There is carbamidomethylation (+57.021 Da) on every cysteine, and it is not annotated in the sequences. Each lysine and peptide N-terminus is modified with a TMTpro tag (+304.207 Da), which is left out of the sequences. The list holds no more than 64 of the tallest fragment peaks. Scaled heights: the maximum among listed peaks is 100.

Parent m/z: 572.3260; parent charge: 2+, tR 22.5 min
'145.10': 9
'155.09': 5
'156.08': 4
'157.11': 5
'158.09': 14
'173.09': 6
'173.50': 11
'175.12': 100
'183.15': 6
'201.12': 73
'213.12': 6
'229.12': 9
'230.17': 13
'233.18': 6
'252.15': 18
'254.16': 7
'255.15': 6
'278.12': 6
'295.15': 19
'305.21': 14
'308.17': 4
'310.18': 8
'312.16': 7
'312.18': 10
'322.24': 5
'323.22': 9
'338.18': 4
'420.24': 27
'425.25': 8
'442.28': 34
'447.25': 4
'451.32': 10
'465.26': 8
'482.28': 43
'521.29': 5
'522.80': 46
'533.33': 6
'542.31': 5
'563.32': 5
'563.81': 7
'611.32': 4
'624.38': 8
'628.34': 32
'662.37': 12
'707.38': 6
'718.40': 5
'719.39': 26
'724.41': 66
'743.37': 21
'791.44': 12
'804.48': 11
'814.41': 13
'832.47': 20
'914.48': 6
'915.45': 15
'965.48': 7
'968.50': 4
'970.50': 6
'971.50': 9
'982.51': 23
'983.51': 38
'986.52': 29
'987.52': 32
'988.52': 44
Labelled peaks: y1+ +R at 175.12, y2+ +H at 312.18, y4+ +GL at 482.28, y5+ +E at 611.32, y6+ +L at 724.41, b1+ +D at 420.24, b2+ +L at 533.33, b3+ +E at 662.37, b4+ +G at 719.39, b5+ +L at 832.47, y1-H2O+ at 157.11, y1-NH3+ at 158.09, y2-NH3+ at 295.15, y4-NH3+ at 465.26, y6-NH3+ at 707.38, a5+ at 804.48, precursor-H2O++ at 563.32, precursor-NH3++ at 563.81, internal-GLH at 308.17, cleaved tag at 305.21
Interpretation: DLEGLHR
Probability: 0.99
Modified residues: only the fixed ones; Elemental formula: C43[13C]7H83N13[15N]2O15; Measured neutral mass: 1142.637 Da

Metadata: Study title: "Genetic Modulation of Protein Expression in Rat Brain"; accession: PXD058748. The biological material was derived from Rattus norvegicus. Conditions of this sample: material: whole brain. Proteins were proteolysed with trypsin. Tandem mass spectra were obtained on Orbitrap Fusion by means of HCD fragmentation.